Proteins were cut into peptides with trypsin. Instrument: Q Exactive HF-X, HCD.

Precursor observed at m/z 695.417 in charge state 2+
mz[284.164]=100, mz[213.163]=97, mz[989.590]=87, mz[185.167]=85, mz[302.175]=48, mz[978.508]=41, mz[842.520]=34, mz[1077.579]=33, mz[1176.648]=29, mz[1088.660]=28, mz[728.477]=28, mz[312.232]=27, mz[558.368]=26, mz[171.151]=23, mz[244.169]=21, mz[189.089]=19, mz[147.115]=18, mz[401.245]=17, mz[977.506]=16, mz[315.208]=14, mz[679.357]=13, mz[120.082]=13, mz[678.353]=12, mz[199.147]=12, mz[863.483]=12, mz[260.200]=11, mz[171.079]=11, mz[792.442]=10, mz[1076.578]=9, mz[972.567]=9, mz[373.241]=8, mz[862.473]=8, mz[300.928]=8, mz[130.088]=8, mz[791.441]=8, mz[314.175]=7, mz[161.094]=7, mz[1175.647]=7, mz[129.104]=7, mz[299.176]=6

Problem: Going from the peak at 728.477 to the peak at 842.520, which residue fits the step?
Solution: The residue mass of asparagine (N) is 114.043, which matches the gap of 114.043.

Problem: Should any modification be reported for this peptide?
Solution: None.

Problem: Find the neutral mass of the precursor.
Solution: Mass (neutral) 1388.819 Da, computed as (m/z − 1.00728) × 2.

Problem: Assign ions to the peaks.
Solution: F immonium (120.08); y1-H2O (129.10); y1-NH3 (130.09); y1 (147.12); a2 (161.09); b2-H2O (171.08); b2 (189.09); y2 (260.20); b3-H2O (284.16); internal IGQ (299.18); b3 (302.18); b4 (401.25); y5 (558.37); y7 (728.48); y8 (842.52); y9-NH3 (972.57); y9 (989.59); y10 (1088.66)

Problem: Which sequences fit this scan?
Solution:
#1 STLVFNGIGQIIK | secure
Probably co-isolated: LVVVDALSFEAPK, charge 2, m/z 694.40; its peaks: b2 (213.16); y2 (244.17); b3 (312.23); y3 (315.21); y6 (678.35); y7 (791.44); y8 (862.47); y9 (977.51); y10 (1076.58); y11 (1175.65)